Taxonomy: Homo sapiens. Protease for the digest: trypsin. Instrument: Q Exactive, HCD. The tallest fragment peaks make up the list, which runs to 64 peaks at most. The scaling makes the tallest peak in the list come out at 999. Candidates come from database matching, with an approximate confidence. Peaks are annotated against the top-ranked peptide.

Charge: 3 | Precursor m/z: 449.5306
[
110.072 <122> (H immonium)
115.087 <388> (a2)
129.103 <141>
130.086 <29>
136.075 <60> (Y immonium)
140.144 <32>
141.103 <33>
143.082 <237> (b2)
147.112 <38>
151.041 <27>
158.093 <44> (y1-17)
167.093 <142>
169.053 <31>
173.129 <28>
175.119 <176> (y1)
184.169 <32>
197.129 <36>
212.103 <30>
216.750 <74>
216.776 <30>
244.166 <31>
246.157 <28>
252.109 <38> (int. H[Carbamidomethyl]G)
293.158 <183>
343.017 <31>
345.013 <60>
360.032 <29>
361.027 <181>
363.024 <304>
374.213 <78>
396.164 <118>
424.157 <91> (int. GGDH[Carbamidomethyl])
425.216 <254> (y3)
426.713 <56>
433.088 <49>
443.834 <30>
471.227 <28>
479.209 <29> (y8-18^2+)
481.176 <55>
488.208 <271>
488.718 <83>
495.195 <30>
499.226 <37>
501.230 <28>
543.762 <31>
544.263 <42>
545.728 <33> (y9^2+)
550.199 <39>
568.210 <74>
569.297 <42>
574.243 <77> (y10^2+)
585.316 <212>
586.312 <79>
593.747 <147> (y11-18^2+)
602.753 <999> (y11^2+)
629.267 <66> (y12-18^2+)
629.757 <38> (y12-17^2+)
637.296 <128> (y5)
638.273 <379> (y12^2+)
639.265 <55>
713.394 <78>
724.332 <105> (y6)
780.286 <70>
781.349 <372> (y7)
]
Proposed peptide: AAGGDH[Carbamidomethyl]GSPDSYR
Confidence: 55%
Other contenders: AAGGD[Carbamidomethyl]HGSPDSYR, 20%
Same sequence; the site is what is uncertain.
Precursor neutral mass: 1345.570 Da